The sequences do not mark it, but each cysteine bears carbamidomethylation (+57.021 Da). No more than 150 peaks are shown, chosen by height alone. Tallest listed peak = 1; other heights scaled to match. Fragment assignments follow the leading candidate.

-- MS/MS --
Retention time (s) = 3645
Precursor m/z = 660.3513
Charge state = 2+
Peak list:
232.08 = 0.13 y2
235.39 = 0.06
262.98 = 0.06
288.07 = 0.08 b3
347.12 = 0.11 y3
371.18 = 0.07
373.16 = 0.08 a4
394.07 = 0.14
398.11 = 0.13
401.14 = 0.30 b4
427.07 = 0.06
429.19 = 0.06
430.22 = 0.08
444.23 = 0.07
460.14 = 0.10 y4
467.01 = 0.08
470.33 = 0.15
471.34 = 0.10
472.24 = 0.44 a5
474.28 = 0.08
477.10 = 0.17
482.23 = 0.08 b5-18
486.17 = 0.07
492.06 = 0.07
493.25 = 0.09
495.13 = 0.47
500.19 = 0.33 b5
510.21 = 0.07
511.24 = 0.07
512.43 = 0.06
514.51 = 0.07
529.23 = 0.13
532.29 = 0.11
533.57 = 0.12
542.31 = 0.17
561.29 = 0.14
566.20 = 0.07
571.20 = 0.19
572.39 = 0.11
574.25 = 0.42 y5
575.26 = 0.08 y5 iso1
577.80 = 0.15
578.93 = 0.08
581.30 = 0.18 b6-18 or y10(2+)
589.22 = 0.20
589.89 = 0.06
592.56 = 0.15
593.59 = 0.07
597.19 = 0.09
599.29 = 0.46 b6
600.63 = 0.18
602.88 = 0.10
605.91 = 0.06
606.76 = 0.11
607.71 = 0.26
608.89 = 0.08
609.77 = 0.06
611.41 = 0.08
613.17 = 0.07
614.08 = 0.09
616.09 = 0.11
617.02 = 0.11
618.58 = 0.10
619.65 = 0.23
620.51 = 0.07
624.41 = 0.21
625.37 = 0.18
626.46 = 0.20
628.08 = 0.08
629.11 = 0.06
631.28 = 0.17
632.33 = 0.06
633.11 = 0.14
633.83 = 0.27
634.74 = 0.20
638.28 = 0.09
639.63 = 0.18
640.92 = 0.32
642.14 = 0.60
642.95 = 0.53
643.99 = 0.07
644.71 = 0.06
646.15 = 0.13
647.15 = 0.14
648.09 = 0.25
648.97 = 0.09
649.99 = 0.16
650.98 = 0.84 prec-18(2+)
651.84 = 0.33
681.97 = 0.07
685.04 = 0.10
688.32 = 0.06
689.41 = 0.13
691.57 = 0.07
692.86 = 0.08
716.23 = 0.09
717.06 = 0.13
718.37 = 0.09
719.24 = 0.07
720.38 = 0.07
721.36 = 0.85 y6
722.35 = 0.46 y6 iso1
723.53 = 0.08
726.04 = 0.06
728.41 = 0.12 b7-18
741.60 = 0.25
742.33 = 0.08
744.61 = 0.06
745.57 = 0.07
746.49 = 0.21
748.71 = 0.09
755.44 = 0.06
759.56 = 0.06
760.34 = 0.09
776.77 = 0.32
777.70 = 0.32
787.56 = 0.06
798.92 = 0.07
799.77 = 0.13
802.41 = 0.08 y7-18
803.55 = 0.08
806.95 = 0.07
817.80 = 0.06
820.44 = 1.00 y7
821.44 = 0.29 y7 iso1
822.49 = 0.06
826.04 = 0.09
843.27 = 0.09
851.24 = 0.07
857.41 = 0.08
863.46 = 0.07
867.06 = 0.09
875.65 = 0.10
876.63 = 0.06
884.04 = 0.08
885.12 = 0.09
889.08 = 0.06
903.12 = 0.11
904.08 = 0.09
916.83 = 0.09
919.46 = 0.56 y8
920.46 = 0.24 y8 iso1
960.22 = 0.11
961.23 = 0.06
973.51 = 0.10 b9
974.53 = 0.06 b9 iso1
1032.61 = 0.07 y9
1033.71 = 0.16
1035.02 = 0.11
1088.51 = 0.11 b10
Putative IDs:
- TGEIVVFNIDGR (prob. 99%)
Mods: none; Chemical formula: C58H94N16O19; Mass error: -0.1 ppm; Bonds covered: 8 of 11; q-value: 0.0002; Observed mass: 1318.688 Da; Stretches of unproven order: T1-E3, G11-R12

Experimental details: Only two runs are present: one labelled as a control and one labelled 'PDSSalt', probably a salt treatment or a different sample type. The protease used was trypsin. Fragmentation: CID. MS2 resolution: low (0.5 m/z tolerance).